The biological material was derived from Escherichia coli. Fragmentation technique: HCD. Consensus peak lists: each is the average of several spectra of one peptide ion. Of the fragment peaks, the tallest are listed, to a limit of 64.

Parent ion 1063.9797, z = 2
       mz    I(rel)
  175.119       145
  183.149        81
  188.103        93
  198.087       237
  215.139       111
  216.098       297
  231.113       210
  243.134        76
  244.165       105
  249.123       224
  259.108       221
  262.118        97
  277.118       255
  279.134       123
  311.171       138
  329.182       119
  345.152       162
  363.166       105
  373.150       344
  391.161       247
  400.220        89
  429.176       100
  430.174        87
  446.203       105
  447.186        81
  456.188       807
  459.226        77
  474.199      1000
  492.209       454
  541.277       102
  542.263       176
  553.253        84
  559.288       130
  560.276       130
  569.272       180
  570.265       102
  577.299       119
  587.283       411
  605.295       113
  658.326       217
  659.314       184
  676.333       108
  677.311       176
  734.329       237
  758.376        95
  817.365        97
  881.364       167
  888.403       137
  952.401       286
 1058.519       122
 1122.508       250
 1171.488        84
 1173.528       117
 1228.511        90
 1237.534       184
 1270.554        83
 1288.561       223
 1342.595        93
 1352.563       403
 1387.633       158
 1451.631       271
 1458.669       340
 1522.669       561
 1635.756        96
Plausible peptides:
1. EFNTIAVDDGIAM[+15.9949]GHGGMLY (0.98)
Mods: oxidation on M13; Elemental formula: C92H139N23O31S2; Theoretical neutral mass: 2125.9449 Da; Matched intensity: 71%; Backbone bonds with an ion: 12 of 19
Peak annotations:
188.103,int. NT-CO
198.087,int. NT-H2O
215.139,int. TI
216.098,int. NT
249.123,a2
259.108,b2-H2O
262.118,int. FN
277.118,b2
311.171,int. NTI-H2O
329.182,int. NTI
363.166,a3
373.150,b3-H2O
391.161,b3
400.220,int. NTIA
474.199,b4-H2O
492.209,b4
577.299,a5
587.283,b5-H2O
605.295,b5
658.326,b6-H2O
676.333,b6
677.311,y6
734.329,y7
758.376,b7-NH3
817.365,y8-CH4SO
881.364,y8
888.403,y9-CH4SO
952.401,y9
1058.519,y11-CH4SO
1122.508,y11
1173.528,y12-CH4SO
1237.534,y12
1288.561,y13-CH4SO
1352.563,y13
1387.633,y14-CH4SO
1451.631,y14
1458.669,y15-CH4SO
1522.669,y15
1635.756,y16